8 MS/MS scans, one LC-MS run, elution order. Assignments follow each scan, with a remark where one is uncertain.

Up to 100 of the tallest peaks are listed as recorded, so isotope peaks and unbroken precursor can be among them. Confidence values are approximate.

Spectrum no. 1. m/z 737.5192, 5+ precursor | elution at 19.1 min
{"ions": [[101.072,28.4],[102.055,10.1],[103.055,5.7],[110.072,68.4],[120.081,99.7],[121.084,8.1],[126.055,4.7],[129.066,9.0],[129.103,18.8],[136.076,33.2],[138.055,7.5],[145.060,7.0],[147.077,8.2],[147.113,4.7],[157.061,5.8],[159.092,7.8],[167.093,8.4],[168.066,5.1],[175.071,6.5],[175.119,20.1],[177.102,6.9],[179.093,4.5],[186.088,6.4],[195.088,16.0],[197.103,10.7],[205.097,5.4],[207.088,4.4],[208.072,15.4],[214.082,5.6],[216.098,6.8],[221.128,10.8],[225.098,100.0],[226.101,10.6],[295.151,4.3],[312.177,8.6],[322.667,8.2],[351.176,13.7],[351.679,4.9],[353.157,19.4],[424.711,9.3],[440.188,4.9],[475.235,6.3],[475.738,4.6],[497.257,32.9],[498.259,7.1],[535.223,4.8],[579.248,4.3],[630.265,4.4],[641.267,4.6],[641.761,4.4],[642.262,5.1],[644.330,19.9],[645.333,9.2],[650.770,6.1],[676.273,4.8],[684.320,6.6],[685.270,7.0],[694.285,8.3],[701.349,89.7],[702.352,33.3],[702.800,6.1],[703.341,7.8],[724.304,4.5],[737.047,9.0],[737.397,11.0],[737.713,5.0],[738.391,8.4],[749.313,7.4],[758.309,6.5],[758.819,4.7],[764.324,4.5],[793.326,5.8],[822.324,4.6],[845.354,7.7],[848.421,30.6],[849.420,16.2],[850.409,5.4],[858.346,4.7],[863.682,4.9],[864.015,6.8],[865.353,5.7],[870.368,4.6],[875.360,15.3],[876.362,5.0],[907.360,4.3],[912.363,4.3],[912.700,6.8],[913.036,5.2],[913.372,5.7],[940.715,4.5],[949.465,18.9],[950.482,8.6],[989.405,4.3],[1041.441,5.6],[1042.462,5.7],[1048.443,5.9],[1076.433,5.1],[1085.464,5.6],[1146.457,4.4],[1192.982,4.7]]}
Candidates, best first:
1. SHQSSYGQHGSGSSQSSGYGQHGSSSGQTFGFGQHR | 0.99
Intensity explained: 77% | Source protein: Filaggrin-2 (FLG2, Q5D862) | Residues the ladder does not order: S1-H2, S5-Q8, H9-G10, S11-S13, G18-Q28, G33-Q34
Peaks accounted for: 101.07: immonium Q, 110.07: immonium H, 120.08: immonium F, 121.08: immonium F iso1, 136.08: immonium Y, 145.06: int GS, 147.08: int SS-CO, 157.06: int SS-H2O, 167.09: int HG-CO, 175.07: int SS, 175.12: y1, 177.10: int FG-CO, 186.09: int GQ, 195.09: int HG, 197.10: a2, 205.10: int FG, 207.09: b2-H2O, 216.10: int QS, 225.10: b2, 226.10: b2 iso1, 295.15: y2-NH3, 312.18: y2, 322.67: y5(2+), 351.18: y6(2+), 351.68: y6(2+) iso1, 353.16: b3, 424.71: y7(2+), 440.19: b4, 475.24: y8(2+), 475.74: y8(2+) iso1, 497.26: y4, 498.26: y4 iso1, 535.22: b10(2+), 641.76: b13-H2O(2+), 642.26: b13-NH3(2+), 644.33: y5, 645.33: y5 iso1, 650.77: b13(2+), 684.32: y6-NH3, 685.27: b14-H2O(2+), 694.29: b14(2+), 701.35: y6, 702.35: y6 iso1, 749.31: b15-H2O(2+), 758.31: b15(2+), 845.35: b17(2+), 848.42: y7, 849.42: y7 iso1, 858.35: b8-NH3, 865.35: b18-NH3(2+), 875.36: b8, 876.36: b8 iso1, 912.36: b28(3+), 912.70: b28(3+) iso1, 913.04: b28(3+) iso2, 913.37: b28(3+) iso3, 949.47: y8

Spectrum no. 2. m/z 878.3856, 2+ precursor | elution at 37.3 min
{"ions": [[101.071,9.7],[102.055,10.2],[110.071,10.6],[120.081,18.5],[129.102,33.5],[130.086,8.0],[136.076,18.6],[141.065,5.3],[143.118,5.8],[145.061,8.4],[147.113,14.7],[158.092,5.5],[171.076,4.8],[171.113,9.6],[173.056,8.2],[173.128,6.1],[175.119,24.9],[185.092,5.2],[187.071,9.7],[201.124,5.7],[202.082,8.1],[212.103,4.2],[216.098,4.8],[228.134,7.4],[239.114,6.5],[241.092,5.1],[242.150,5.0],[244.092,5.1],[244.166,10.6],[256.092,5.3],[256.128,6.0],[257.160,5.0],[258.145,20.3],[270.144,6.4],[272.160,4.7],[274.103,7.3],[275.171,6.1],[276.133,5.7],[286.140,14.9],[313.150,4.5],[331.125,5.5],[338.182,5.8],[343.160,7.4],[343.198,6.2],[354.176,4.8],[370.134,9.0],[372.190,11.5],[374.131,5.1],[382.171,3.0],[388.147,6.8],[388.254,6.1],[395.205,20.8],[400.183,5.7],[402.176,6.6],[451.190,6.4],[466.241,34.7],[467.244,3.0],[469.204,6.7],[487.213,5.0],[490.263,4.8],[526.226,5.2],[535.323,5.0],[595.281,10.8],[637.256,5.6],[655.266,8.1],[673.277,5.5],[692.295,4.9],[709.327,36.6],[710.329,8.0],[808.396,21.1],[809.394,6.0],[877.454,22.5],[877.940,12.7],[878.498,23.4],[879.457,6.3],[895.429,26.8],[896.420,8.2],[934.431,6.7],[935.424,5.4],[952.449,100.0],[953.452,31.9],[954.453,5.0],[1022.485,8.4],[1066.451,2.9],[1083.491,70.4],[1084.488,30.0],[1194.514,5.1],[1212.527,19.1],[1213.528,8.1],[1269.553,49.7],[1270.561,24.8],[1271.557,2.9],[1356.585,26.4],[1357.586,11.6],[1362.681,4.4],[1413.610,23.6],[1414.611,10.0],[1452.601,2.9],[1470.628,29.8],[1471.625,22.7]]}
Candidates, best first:
1. DGLGGSGEMGSVNEAGYR | 0.99
Intensity explained: 72% | Source protein: Isoform 5 of Immunoglobulin-like and fibronectin type III domain-containing protein 1 (IGFN1, Q86VF2-5) | Residues the ladder does not order: D1-G2
Peaks accounted for: 102.06: immonium E, 136.08: immonium Y, 143.12: int GL-CO, 145.06: a2, 158.09: y1-NH3, 171.11: int GL, 173.06: b2, 175.12: y1, 187.07: int GE, 202.08: int GGS, 216.10: int NE-CO, 228.13: int GLG, 244.09: int NE, 256.09: int SGE-H2O, 258.15: a3, 274.10: int SGE, 286.14: b3, 331.13: int GSGE, 338.18: y2, 343.16: b4, 372.19: a5, 382.17: b5-H2O, 395.21: y3, 400.18: b5, 466.24: y4, 467.24: y4 iso1, 469.20: b6-H2O, 487.21: b6, 526.23: b7-H2O, 595.28: y5, 655.27: b8-H2O, 673.28: b8, 692.30: y6-NH3, 709.33: y6, 710.33: y6 iso1, 808.40: y7, 809.39: y7 iso1, 895.43: y8, 934.43: y9-H2O, 952.45: y9, 953.45: y9 iso1, 954.45: y9 iso2, 1083.49: y10, 1084.49: y10 iso1, 1194.51: y11-H2O, 1212.53: y11, 1213.53: y11 iso1, 1269.55: y12, 1270.56: y12 iso1, 1271.56: y12 iso2, 1356.59: y13, 1357.59: y13 iso1, 1413.61: y14, 1414.61: y14 iso1, 1470.63: y15, 1471.63: y15 iso1

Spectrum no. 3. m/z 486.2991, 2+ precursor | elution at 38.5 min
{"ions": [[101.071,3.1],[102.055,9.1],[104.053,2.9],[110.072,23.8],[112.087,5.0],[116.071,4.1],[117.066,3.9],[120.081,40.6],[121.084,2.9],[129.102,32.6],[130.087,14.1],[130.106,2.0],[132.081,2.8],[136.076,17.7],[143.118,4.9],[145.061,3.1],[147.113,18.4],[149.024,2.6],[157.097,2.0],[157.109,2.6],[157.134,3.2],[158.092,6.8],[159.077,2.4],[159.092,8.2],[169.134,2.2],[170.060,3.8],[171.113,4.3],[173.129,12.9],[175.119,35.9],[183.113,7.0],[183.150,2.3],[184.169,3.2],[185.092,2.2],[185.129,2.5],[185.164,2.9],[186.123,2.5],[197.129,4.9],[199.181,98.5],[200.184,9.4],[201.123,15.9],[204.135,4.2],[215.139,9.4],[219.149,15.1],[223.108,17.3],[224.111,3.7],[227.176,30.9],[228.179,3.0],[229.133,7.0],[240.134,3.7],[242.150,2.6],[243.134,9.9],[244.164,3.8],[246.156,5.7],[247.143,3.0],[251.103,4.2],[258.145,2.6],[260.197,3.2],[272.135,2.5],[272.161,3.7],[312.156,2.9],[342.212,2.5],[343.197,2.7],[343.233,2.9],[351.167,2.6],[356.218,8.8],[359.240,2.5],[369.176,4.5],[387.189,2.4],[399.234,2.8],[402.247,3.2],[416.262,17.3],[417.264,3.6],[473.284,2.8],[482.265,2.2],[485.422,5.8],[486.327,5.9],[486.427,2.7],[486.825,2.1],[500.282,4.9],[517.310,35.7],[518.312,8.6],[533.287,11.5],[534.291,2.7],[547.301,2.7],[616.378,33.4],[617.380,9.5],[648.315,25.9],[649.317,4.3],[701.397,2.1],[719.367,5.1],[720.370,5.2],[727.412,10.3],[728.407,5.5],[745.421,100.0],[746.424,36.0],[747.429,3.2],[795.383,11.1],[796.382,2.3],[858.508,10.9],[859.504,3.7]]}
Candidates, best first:
1. LIEVTGLAR | 0.99
Intensity explained: 60% | Source protein: Zinc fingers and homeoboxes protein 2 (ZHX2, Q9Y6X8) | Residues the ladder does not order: none
Peaks accounted for: 102.06: immonium E, 112.09: immonium R-NH3, 143.12: int GL-CO, 157.11: y1-H2O, 157.13: int LA-CO, 158.09: y1-NH3, 159.08: int TG, 171.11: int GL, 173.13: int VT-CO, 175.12: y1, 183.11: int VT-H2O, 185.13: int LA, 199.18: a2, 200.18: a2 iso1, 201.12: int VT, 215.14: int IE-CO, 227.18: b2, 228.18: b2 iso1, 240.13: int VTG-H2O, 242.15: int GLA, 243.13: int IE, 246.16: y2, 258.15: int VTG, 272.16: int TGL, 342.21: y3-NH3, 343.20: int TGLA, 356.22: b3, 359.24: y3, 387.19: int EVTG, 399.23: y4-NH3, 416.26: y4, 417.26: y4 iso1, 500.28: y5-NH3, 517.31: y5, 518.31: y5 iso1, 616.38: y6, 617.38: y6 iso1, 727.41: y7-H2O, 745.42: y7, 746.42: y7 iso1, 747.43: y7 iso2, 858.51: y8, 859.50: y8 iso1

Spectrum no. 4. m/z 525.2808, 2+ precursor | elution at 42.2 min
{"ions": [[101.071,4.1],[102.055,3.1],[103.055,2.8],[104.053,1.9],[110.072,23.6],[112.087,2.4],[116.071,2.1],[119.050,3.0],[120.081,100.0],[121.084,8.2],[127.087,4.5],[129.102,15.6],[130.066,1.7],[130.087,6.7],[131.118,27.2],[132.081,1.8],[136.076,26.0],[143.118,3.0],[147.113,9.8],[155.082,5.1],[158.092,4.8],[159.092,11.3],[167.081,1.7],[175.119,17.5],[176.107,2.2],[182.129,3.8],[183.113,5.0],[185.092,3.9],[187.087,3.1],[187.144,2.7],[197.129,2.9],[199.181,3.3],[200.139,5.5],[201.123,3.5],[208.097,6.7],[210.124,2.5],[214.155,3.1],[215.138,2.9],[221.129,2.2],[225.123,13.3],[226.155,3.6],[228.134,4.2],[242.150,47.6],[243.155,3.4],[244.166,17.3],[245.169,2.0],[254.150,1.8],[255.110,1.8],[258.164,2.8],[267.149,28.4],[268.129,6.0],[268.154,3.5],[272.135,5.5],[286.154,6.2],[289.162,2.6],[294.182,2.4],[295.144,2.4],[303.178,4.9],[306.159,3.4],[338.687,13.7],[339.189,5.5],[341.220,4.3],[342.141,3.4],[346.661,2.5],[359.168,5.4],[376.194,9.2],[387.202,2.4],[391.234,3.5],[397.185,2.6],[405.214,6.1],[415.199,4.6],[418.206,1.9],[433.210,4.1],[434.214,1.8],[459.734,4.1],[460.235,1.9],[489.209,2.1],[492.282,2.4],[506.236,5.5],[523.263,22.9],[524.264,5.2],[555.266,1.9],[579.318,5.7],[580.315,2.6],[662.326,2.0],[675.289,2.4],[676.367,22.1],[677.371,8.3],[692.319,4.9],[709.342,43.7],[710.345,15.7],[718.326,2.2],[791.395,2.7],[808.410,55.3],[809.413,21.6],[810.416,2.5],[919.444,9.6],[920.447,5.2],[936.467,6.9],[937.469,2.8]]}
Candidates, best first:
1. IQVWFSNR | 0.99
Intensity explained: 56% | Source protein: Paired box protein Pax-6 (PAX6, P26367) | Residues the ladder does not order: none
Peaks accounted for: 101.07: immonium Q, 112.09: immonium R-NH3, 120.08: immonium F, 121.08: immonium F iso1, 158.09: y1-NH3, 159.09: immonium W, 175.12: y1, 200.14: int QV-CO, 214.16: a2, 225.12: b2-NH3, 228.13: int QV, 242.15: b2, 243.16: b2 iso1, 272.14: y2-NH3, 286.15: int VW, 289.16: y2, 341.22: b3, 346.66: y5-NH3(2+), 359.17: y3-NH3, 376.19: y3, 459.73: y7-H2O(2+), 460.24: y7-H2O(2+) iso1, 506.24: y4-NH3, 523.26: y4, 524.26: y4 iso1, 692.32: y5-NH3, 709.34: y5, 710.35: y5 iso1, 808.41: y6, 809.41: y6 iso1, 810.42: y6 iso2, 919.44: y7-NH3, 920.45: y7-NH3 iso1, 936.47: y7, 937.47: y7 iso1

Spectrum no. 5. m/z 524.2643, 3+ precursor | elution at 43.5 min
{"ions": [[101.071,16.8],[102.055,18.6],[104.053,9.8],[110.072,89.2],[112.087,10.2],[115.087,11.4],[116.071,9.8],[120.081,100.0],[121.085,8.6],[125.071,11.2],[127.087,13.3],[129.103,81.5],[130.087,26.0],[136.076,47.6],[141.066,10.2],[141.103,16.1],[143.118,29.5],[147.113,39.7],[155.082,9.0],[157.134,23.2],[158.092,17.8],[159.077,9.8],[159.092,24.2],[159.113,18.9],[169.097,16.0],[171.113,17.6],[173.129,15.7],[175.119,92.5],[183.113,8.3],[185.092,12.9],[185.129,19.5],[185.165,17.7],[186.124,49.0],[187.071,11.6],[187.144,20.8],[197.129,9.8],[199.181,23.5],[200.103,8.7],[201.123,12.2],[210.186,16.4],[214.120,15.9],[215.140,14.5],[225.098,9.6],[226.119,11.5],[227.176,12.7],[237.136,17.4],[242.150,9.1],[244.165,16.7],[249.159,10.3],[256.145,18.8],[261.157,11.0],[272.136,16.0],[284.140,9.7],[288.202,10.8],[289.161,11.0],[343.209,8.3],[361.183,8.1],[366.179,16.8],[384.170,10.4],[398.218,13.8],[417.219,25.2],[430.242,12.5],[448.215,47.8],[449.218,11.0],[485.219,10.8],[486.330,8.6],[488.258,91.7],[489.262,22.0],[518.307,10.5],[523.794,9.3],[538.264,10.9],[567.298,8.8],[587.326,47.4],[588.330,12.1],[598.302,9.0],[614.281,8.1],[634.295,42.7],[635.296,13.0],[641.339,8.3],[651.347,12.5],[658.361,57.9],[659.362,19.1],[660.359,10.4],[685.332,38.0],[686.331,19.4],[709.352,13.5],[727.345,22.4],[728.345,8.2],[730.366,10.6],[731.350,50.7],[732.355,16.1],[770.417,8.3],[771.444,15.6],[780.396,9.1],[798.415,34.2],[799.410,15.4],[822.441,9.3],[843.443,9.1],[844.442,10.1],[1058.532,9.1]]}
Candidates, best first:
1. VHM[Oxidation]TLELPWSADR | 0.99
Intensity explained: 27% | Residues the ladder does not order: V1-H2, A11-D12
Peaks accounted for: 102.06: immonium E, 104.05: immonium M, 110.07: immonium H, 112.09: immonium R-NH3, 158.09: y1-NH3, 159.09: immonium W, 175.12: y1, 237.14: b2, 272.14: y2-H2O, 361.18: y3, 366.18: y6(2+), 384.17: b3, 448.22: y4, 449.22: y4 iso1, 485.22: b4, 598.30: b5, 634.30: y5, 635.30: y5 iso1, 727.35: b6, 728.35: b6 iso1, 731.35: y6, 732.36: y6 iso1

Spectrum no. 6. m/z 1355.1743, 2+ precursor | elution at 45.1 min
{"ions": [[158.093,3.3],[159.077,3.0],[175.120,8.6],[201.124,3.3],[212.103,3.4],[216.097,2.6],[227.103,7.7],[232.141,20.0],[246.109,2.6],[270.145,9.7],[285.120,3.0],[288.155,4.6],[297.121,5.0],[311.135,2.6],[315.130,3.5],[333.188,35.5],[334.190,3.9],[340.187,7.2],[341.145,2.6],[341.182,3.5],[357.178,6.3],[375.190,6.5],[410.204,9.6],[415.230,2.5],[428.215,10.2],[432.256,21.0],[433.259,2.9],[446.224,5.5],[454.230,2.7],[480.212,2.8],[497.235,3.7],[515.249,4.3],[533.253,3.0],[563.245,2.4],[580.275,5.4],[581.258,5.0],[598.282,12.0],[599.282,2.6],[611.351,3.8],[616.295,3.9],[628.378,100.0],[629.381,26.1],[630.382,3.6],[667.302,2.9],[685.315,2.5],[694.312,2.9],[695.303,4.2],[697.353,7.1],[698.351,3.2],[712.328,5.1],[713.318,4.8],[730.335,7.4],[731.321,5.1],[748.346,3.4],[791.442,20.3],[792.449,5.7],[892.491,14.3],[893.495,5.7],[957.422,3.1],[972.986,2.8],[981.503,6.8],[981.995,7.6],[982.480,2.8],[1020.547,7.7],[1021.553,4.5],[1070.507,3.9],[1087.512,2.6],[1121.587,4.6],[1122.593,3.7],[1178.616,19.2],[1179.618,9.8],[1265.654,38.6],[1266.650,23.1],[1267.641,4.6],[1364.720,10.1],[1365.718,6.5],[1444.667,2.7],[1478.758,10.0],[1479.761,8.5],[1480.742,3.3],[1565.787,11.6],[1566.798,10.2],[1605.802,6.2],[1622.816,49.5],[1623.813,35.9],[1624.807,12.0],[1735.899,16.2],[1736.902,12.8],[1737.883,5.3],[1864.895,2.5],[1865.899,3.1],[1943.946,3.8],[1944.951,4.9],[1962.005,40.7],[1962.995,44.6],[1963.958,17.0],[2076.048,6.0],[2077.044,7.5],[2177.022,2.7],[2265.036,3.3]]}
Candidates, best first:
1. SSLSASTNPELGSNVSGTQTYPVVTGR | 0.99
Intensity explained: 85% | Source protein: Paired box protein Pax-2 (PAX2, Q02962) | Residues the ladder does not order: S1-L3, P9-E10, P22-V23
Peaks accounted for: 158.09: y1-NH3, 159.08: int SA, 175.12: y1, 201.12: int SL, 212.10: int NP, 216.10: int TN, 227.10: int PE, 232.14: y2, 246.11: int SAS, 270.15: b3-H2O, 288.16: b3, 333.19: y3, 334.19: y3 iso1, 340.19: int PEL, 341.15: int NPE, 357.18: b4-H2O, 375.19: b4, 415.23: y4-NH3, 428.22: b5-H2O, 432.26: y4, 433.26: y4 iso1, 446.22: b5, 454.23: int NPEL, 515.25: b6-H2O, 533.25: b6, 598.28: int PELGSN, 599.28: int PELGSN iso1, 611.35: y6-NH3, 616.30: b7-H2O, 628.38: y6, 629.38: y6 iso1, 630.38: y6 iso2, 730.34: b8-H2O, 731.32: b8-NH3, 748.35: b8, 791.44: y7, 792.45: y7 iso1, 892.49: y8, 893.50: y8 iso1, 957.42: b10-NH3, 981.50: y19(2+), 1020.55: y9, 1021.55: y9 iso1, 1070.51: b11-NH3, 1087.51: b11, 1121.59: y10, 1122.59: y10 iso1, 1178.62: y11, 1179.62: y11 iso1, 1265.65: y12, 1266.65: y12 iso1, 1364.72: y13, 1365.72: y13 iso1, 1444.67: b15, 1478.76: y14, 1479.76: y14 iso1, 1565.79: y15, 1566.80: y15 iso1, 1605.80: y16-NH3, 1622.82: y16, 1623.81: y16 iso1, 1624.81: y16 iso2, 1735.90: y17, 1736.90: y17 iso1, 1962.01: y19, 1963.00: y19 iso1, 2076.05: y20, 2077.04: y20 iso1

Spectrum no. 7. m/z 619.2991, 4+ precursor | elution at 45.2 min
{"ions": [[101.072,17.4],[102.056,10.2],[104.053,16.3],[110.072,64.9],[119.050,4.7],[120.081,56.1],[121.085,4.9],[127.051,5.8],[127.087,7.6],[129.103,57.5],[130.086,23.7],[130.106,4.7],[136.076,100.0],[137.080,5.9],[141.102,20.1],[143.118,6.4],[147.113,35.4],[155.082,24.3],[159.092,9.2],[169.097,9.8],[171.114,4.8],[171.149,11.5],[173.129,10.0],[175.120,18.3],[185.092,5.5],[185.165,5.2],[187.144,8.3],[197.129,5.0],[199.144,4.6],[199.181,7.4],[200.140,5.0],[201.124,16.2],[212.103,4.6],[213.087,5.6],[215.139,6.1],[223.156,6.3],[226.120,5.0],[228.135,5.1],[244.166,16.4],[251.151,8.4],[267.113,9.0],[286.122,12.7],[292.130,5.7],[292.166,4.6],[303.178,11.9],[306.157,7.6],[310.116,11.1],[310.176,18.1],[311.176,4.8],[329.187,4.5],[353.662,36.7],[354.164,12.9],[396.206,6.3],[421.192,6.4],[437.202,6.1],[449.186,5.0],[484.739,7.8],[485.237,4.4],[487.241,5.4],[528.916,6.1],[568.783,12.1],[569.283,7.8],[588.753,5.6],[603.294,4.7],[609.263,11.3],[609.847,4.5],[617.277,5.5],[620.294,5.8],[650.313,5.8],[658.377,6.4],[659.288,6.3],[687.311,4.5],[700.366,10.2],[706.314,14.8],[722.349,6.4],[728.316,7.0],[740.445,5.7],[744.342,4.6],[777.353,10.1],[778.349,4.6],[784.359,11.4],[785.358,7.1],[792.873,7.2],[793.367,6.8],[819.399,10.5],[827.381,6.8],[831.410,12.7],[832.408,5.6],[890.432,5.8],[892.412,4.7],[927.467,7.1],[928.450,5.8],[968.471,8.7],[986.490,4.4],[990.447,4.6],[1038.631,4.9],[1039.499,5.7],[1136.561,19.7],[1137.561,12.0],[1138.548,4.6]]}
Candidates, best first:
1. APGLEHGDLPGMYPAHMYQVYK | 0.99
Intensity explained: 53% | Source protein: Class E basic helix-loop-helix protein 40 (BHLHE40, O14503) | Residues the ladder does not order: A1-P2, L4-D8, G11-M12, Y18-V20
Peaks accounted for: 101.07: immonium Q, 102.06: immonium E, 104.05: immonium M, 110.07: immonium H, 129.10: y1-H2O, 130.09: y1-NH3, 130.11: y1-H2O iso1, 136.08: immonium Y, 137.08: immonium Y iso1, 141.10: a2, 147.11: y1, 169.10: b2, 226.12: b3, 286.12: int PGM, 292.17: y2-H2O, 306.16: int PAH, 310.12: int HGD, 310.18: y2, 449.19: int PGMY, 484.74: y7(2+), 485.24: y7(2+) iso1, 528.92: y13(3+), 568.78: y9(2+), 569.28: y9(2+) iso1, 617.28: int PGMYPA, 650.31: y10(2+), 700.37: y5, 728.32: int PAHMYQ, 744.34: y12(2+), 777.35: b8, 784.36: y13-NH3(2+), 792.87: y13(2+), 831.41: y6, 832.41: y6 iso1, 890.43: b9, 968.47: y7, 1039.50: y8, 1136.56: y9, 1137.56: y9 iso1

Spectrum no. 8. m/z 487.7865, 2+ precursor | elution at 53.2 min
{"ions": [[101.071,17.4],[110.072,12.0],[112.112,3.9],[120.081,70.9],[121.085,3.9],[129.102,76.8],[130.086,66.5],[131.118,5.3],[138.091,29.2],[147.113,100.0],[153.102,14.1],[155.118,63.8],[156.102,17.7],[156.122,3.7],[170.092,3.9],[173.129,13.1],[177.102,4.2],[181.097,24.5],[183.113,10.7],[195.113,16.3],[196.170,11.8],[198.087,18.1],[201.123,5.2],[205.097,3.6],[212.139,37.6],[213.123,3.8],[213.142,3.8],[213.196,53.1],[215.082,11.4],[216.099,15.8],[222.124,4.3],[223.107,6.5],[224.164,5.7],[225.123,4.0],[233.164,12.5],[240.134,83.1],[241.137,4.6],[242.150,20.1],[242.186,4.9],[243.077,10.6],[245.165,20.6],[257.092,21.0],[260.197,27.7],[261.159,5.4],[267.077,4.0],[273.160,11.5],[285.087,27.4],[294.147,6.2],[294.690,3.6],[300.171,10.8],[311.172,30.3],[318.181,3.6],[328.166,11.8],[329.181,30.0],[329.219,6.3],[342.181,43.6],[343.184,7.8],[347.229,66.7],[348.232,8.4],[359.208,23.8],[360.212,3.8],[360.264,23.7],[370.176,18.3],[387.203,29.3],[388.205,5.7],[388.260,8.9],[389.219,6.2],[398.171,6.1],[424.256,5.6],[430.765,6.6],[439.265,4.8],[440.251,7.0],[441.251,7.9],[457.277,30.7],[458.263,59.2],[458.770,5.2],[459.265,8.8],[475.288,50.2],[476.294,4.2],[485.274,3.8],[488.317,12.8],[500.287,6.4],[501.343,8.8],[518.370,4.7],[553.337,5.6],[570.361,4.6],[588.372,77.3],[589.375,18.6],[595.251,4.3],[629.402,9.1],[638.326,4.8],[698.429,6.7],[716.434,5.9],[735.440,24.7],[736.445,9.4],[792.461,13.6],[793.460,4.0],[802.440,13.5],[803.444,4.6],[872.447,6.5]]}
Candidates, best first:
1. KGNSISQLK | 0.60
2. KGNISSQLK | 0.15
The peaks leave doubt about the order of one residue pair.
Peaks accounted for (first sequence): 101.07: immonium Q, 129.10: y1-H2O, 130.09: y1-NH3, 147.11: y1, 242.19: y2-H2O, 260.20: y2, 294.69: y5(2+), 300.17: b3, 311.17: int ISQ-H2O, 329.18: int ISQ, 370.18: b4-NH3, 387.20: b4, 388.21: b4 iso1, 388.26: y3, 457.28: y4-H2O, 458.26: y4-NH3, 459.27: y4-NH3 iso1, 475.29: y4, 476.29: y4 iso1, 500.29: b5, 570.36: y5-H2O, 588.37: y5, 589.38: y5 iso1

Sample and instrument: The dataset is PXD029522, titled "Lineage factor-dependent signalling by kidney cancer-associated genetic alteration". Sample: Homo sapiens. Sample conditions: material: cells; health: clear cell renal cell carcinoma; treatment: anti-PAX8 pull-down. The proteins had been digested by trypsin. Fragment spectra were generated by HCD and measured on Q Exactive.